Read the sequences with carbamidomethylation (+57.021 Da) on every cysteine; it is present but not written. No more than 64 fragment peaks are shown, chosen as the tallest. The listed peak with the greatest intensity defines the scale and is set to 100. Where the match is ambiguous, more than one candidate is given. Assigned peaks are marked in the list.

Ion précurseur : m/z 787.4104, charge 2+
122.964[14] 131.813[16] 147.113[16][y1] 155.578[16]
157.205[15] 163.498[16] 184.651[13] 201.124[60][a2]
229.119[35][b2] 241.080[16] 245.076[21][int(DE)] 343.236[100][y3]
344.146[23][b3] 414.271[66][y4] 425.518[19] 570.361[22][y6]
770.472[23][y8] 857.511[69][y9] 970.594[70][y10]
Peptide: DLDEMLSSLGVAPVK
Probability correct: 99%
Alternative assignments: n/a
Modifications: none
Elemental formula: C68H116N16O24S
Intensity explained: 80%
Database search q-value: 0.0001
Observed mass: 1572.806 Da
Residues the ladder does not order: D1-L2, E4-M5, S8-L9, G10-V11, P13-V14

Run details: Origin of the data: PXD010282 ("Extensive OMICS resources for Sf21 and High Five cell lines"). Species listed for the study: Spodoptera frugiperda and Trichoplusia ni. Conditions of this sample: strain: High Five; material: cells; extract: tryptic peptides, high pH reversed-phase prefractionated; method: MaxQuant Andromeda peak list, HCD FTMS. Proteins were proteolysed with trypsin. These are deconvoluted peaks, so an ion of higher charge, the precursor included, can appear at its 1+ m/z.